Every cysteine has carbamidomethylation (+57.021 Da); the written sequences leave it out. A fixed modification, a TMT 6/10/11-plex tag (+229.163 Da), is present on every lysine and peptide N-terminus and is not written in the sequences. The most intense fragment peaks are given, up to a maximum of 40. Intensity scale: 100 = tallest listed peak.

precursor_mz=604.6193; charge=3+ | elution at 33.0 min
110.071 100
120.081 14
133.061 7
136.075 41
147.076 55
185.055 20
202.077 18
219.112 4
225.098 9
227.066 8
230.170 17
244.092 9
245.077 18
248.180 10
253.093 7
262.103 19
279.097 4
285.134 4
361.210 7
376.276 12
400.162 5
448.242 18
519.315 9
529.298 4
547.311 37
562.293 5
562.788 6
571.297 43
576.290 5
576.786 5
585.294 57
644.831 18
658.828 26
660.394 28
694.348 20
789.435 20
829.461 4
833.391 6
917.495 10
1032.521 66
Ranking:
#1 MSVLEQDHFAYDQ [firm, 99%]
Modifications: only the fixed ones
Precursor mass error: -2.1 ppm
Bonds covered: 12 of 12
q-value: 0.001
Precursor neutral mass: 1810.836 Da
Interpreted peaks:
ion	m/z
imm(H)	110.071
imm(F)	120.081
imm(Y)	136.075
y1	147.076
internal-FA	219.112
internal-DH-CO	225.098
cleaved tag	230.170
y2-H2O	244.092
y2-NH3	245.077
internal-DH	253.093
y2	262.103
internal-YD	279.097
internal-HF	285.134
b1	361.210
internal-DHF	400.162
b2	448.242
a3	519.315
b3-H2O	529.298
b3	547.311
b8-H2O++	576.290
b8-NH3++	576.786
b8++	585.294
b9++	658.828
b4	660.394
b10++	694.348
b5	789.435
b12++	833.391
b6	917.495
b7	1032.521

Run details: The sample was obtained from Chryseobacterium sp. P567. Sample details: strain: WX1; material: cells; time: 24 h; medium: doxycycline degradation medium. Enzyme used for proteolysis: trypsin. The fragmentation method was HCD, and the measurements were made on Orbitrap Exploris 480.